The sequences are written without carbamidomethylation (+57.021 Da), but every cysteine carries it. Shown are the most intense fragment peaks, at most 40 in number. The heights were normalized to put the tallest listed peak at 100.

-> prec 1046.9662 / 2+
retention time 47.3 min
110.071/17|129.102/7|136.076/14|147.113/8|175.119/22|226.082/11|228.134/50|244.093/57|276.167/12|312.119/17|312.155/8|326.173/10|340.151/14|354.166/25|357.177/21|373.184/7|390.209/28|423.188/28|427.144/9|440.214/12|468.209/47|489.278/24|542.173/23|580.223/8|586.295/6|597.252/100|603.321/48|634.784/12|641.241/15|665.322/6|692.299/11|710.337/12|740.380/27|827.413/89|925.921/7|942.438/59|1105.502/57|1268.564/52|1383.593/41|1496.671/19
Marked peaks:
175.119,y1 +R
276.167,y2 +T
390.209,y3 +N
489.278,y4 +V
603.321,y5 +N
740.380,y6 +H
827.413,y7 +S
942.438,y8 +D
1105.502,y9 +Y
1268.564,y10 +Y
634.784,y10^2
1383.593,y11 +D
692.299,y11^2
1496.671,y12 +L
354.166,b3 +(-17.03)-QEL
468.209,b4 +N
597.252,b5 +E
710.337,b6 +L
373.184,y3-NH3
586.295,y5-NH3
580.223,b5-NH3
326.173,a3
440.214,a4
226.082,NE-H2O internal
228.134,LN internal
244.093,NE internal
357.177,ELN internal
110.071,imm H
136.076,imm Y
Call: (-17.03)-QELNELDYYDSHNVNTR (prob. 99%)
Molecular formula: C89H129N25O34; Theoretical neutral mass: 2091.9134 Da; Intensity explained: 86%; Source protein: Alpha-actinin-4 (ACTN4, O43707); Protein positions: 478-494; Organism: Homo sapiens

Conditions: Organism of origin: Homo sapiens. Fragmented using HCD.